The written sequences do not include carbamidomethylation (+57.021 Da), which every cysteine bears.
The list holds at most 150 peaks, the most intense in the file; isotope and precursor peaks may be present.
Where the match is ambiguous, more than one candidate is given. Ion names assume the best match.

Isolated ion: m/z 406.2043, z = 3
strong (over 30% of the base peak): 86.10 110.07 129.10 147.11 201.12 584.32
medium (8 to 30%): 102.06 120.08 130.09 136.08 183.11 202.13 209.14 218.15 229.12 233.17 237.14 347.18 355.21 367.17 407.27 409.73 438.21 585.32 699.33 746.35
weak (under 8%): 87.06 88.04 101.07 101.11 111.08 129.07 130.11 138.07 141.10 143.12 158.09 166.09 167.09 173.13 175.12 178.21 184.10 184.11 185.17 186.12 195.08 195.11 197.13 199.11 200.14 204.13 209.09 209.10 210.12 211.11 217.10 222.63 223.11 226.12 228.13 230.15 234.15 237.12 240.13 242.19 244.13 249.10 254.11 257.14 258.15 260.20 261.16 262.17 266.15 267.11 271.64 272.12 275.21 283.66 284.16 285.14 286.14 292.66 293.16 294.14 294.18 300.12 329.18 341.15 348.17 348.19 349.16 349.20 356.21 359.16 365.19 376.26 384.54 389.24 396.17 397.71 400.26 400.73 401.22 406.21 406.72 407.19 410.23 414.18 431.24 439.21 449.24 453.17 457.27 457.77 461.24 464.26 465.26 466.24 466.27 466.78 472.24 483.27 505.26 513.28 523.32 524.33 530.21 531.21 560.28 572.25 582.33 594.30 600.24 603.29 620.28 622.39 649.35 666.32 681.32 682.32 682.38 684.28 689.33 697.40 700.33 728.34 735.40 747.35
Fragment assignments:
- Imm-L/I, 86.10
- Imm-K, 101.11
- Imm-F, 120.08
- y1-H2O, 129.10
- y1-NH3, 130.09
- y1-H2O 13C, 130.11
- y1, 147.11
- a2, 201.12
- a2 13C, 202.13
- y3++, 204.13
- b2-H2O, 211.11
- b2, 229.12
- y2, 294.18
- prec+++, 406.21
- y7++, 438.21
Match: LN[+0.9840]LMS[+79.9663]IGIFK, 98%
PTMs: deamidation on N2 and phosphorylation on S5; Elemental formula: C53H90N11O17PS; Mass error: -5.2 ppm; Backbone bonds with an ion: 5 of 9; Measured neutral mass: 1215.591 Da; Order not fixed by the main ion series: L1-N2, M4-G7

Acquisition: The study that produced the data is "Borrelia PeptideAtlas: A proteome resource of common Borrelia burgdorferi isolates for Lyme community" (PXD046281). The sample was prepared from Borreliella burgdorferi. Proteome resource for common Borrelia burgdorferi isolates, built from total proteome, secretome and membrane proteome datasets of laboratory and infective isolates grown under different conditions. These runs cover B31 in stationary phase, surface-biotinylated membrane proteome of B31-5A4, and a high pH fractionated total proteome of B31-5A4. Sample details: run type: fraction series; strain: B31-5A4; extract: total proteome, high pH reversed-phase fractionation; fraction: fraction 12.